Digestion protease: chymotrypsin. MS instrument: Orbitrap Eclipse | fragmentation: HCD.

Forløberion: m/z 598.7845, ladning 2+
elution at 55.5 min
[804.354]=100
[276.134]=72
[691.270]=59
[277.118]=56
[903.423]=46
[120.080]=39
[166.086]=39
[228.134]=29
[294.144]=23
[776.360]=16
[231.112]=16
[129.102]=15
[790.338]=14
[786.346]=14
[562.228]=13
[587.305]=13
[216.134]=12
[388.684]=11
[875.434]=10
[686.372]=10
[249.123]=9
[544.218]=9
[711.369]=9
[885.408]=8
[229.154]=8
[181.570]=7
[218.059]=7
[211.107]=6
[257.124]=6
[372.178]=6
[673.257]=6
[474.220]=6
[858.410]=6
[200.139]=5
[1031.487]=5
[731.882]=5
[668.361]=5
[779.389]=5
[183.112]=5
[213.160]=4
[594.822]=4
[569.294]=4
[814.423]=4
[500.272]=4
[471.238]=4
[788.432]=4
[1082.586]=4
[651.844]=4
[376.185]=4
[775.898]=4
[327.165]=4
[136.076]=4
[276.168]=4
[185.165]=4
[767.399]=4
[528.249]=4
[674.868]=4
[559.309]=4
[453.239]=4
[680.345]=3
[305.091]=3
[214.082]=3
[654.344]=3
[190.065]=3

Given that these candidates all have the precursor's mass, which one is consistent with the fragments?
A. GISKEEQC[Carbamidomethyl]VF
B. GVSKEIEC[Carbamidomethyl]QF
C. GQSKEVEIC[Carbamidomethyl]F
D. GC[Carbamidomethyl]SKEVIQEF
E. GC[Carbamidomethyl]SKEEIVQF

Answer: E
The number of matched b and y ions is 2 for A, 4 for B, 2 for C, 5 for D and 9 for E.

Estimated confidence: 99%
Identified fragments: 804.354 = b7, 276.134 = y2-H2O, 691.270 = b6, 277.118 = y2-NH3, 903.423 = b8, 120.080 = F immonium, 166.086 = y1, 228.134 = int VQ, 294.144 = y2, 776.360 = a7, 786.346 = b7-H2O, 562.228 = b5, 216.134 = int SK, 875.434 = a8, 544.218 = b5-H2O, 885.408 = b8-H2O, 218.059 = b2, 372.178 = int EEI, 673.257 = b6-H2O, 474.220 = int SKEE, 200.139 = int VQ-CO, 1031.487 = b9, 213.160 = int IV, 500.272 = int KEEI, 376.185 = y3-NH3, 185.165 = int IV-CO, 305.091 = b3, 190.065 = a2